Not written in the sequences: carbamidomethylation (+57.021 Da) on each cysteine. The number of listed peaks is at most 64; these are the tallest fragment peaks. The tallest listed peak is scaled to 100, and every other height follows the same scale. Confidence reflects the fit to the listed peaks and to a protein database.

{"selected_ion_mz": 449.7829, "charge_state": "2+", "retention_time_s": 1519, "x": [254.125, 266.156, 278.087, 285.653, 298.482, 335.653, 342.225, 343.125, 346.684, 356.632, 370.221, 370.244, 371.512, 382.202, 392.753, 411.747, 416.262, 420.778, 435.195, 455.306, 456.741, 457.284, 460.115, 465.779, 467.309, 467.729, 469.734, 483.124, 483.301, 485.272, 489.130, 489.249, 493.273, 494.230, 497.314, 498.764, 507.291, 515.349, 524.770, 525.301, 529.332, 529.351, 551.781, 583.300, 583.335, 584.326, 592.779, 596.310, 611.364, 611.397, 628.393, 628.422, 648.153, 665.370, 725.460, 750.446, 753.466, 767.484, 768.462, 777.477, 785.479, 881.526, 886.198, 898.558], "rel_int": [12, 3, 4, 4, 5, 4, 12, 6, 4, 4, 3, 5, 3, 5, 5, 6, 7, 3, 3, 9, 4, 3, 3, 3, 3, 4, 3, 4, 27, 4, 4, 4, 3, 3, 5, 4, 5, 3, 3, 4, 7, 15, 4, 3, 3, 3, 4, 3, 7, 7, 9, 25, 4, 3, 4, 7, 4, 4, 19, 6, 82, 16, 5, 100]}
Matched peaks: 416.262 -> y3 +QRL, 529.351 -> y4 +I, 628.422 -> y5 +V, 370.221 -> b3 +NRV, 483.301 -> b4 +I, 611.364 -> b5 +Q, 611.397 -> y5-NH3, 767.484 -> y6-NH3, 254.125 -> b2-NH3, 750.446 -> b6-NH3, 342.225 -> a3, 898.558 -> precursor
Candidate: NRVIQRL
Posterior probability: 0.98
PTMs: none | Chemical formula: C38H71N15O10 | Monoisotopic mass: 897.5508 Da | Bonds covered: 4 of 6 | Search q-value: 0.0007 | Order not fixed by the main ion series: N1-R2, R6-L7

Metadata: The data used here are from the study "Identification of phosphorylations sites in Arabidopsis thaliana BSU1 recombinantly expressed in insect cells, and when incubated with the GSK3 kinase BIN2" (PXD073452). The material is from Arabidopsis thaliana. Proteolysis was carried out with chymotrypsin.